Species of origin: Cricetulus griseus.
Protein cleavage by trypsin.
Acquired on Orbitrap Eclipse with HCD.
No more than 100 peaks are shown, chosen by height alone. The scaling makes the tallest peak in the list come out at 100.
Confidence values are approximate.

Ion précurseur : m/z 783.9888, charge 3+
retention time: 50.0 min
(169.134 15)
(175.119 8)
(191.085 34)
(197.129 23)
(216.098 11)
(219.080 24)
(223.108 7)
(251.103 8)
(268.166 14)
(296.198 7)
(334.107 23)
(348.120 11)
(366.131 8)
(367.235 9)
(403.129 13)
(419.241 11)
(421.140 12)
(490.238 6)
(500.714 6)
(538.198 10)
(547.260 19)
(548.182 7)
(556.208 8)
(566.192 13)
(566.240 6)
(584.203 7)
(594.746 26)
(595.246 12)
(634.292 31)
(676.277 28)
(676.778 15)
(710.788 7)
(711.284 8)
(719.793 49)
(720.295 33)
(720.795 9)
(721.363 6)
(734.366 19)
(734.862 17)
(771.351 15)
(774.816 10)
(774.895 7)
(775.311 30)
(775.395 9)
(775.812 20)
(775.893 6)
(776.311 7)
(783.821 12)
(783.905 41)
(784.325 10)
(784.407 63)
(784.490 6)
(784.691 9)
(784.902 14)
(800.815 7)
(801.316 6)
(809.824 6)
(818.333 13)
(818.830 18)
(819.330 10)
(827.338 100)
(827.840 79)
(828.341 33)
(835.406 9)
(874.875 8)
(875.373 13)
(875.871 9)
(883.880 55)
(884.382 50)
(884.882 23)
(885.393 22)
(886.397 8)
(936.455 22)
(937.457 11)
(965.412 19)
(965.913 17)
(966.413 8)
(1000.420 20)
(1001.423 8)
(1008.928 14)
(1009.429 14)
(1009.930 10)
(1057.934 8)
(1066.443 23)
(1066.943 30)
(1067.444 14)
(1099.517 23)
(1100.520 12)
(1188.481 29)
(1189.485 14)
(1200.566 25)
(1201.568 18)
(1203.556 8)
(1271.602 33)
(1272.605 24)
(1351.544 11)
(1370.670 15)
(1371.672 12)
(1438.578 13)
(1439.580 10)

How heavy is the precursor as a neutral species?
2348.945 Da, found by subtracting 1.00728 from the m/z and multiplying the difference by 3.

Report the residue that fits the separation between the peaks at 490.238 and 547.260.
The interval measures 57.022 and matches glycine (G), residue mass 57.021.

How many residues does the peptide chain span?
Length: 23 residues.

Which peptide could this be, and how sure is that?
SMDSYLSQSYGMDNHSGGGGGSR (confidence 99%)

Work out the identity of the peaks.
827.338	y17^2
827.840	y17^2 iso1
883.880	y18^2
884.382	y18^2 iso1
719.793	y15^2
191.085	a2
720.295	y15^2 iso1
828.341	y17^2 iso2
634.292	y8
775.311	y16-NH3^2
1066.943	y21^2 iso1
1188.481	y13
676.277	y14^2
594.746	y13^2
219.080	b2
334.107	b3
884.882	y18^2 iso2
1066.443	y21^2
1000.420	y11
775.812	y16-NH3^2 iso1
547.260	y7
965.412	y19^2
818.830	y17-NH3^2
965.913	y19^2 iso1
676.778	y14^2 iso1
771.351	y9
1067.444	y21^2 iso2
1009.429	y20^2 iso1
1189.485	y13 iso1
1008.928	y20^2
1438.578	y15
566.192	b5-H2O
403.129	b4-H2O
875.373	y18-NH3^2
818.333	y17-H2O^2
595.246	y13^2 iso1
421.140	b4
1351.544	y14
348.120	internal-DSY-H2O
216.098	internal-SQ
774.816	y16-H2O^2
819.330	y17-NH3^2 iso1
1439.580	y15 iso1
1009.930	y20^2 iso2
720.795	y15^2 iso2
875.871	y18-NH3^2 iso1
556.208	a5
175.119	y1
874.875	y18-H2O^2
711.284	y15-NH3^2
1057.934	y21-NH3^2
1001.423	y11 iso1
366.131	internal-DSY
966.413	y19^2 iso2
251.103	internal-SY
584.203	b5
710.788	y15-H2O^2
223.108	internal-SY-CO
776.311	y16-NH3^2 iso2
500.714	y11^2
490.238	y6
566.240	y12^2
Another precursor seems to contribute: VPVATYTNSSQPFR [z=2] - b2 197.129, b3 296.198, b4 367.235, y3 419.241, y6 721.363, y7 835.406, y8 936.455, y9 1099.517, y10 1200.566, y11 1271.602, y12 1370.670